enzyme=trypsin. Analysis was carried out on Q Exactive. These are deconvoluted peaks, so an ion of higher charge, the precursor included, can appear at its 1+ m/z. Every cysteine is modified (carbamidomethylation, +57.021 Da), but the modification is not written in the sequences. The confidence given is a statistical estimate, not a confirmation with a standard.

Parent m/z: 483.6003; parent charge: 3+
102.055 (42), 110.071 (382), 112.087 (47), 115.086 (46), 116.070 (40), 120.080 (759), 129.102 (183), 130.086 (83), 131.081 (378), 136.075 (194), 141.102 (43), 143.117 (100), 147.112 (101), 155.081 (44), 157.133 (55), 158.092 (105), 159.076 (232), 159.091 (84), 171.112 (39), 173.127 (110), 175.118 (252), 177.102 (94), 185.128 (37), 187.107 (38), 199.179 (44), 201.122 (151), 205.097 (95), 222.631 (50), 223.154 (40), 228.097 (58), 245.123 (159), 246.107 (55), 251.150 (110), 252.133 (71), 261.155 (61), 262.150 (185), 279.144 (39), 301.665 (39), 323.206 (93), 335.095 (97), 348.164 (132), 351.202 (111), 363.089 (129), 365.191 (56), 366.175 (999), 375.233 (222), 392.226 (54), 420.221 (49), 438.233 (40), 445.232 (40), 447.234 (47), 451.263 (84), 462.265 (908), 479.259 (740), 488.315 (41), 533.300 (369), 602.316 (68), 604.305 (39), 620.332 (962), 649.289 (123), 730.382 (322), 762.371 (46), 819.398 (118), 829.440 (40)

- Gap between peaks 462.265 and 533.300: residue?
  Gap 71.035: alanine (A), residue mass 71.037.

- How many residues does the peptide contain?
  14 residues long.

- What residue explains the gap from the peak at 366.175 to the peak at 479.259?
  Difference 113.084, in line with leucine or isoleucine (L/I) (residue mass 113.084).

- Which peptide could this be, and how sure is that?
  DIHLPPGVSASLSR
Est. probability: 0.99

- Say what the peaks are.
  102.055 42 unassigned
110.071 382 H immonium
112.087 47 R-NH3 immonium
115.086 46 unassigned
116.070 40 unassigned
120.080 759 unassigned
129.102 183 unassigned
130.086 83 unassigned
131.081 378 internal SA-CO
136.075 194 unassigned
141.102 43 unassigned
143.117 100 unassigned
147.112 101 unassigned
155.081 44 internal PG
157.133 55 unassigned
158.092 105 y1-NH3
159.076 232 internal SA
159.091 84 unassigned
171.112 39 unassigned
173.127 110 unassigned
175.118 252 y1
177.102 94 unassigned
185.128 37 unassigned
187.107 38 internal VS
199.179 44 unassigned
201.122 151 a2
205.097 95 unassigned
222.631 50 y4-H2O^2+
223.154 40 internal IH-CO
228.097 58 internal SAS-H2O
245.123 159 y2-NH3
246.107 55 internal SAS
251.150 110 internal IH
252.133 71 internal PPG
261.155 61 unassigned
262.150 185 y2
279.144 39 unassigned
301.665 39 y6-H2O^2+
323.206 93 unassigned
335.095 97 unassigned
348.164 132 b3-H2O
351.202 111 y7-H2O^2+
363.089 129 unassigned
365.191 56 unassigned
366.175 999 b3
375.233 222 y3
392.226 54 unassigned
420.221 49 unassigned
438.233 40 internal PPGVS
445.232 40 unassigned
447.234 47 unassigned
451.263 84 a4
462.265 908 y4
479.259 740 b4
488.315 41 unassigned
533.300 369 y5
602.316 68 y6-H2O
604.305 39 unassigned
620.332 962 y6
649.289 123 unassigned
730.382 322 b7
762.371 46 unassigned
819.398 118 unassigned
829.440 40 unassigned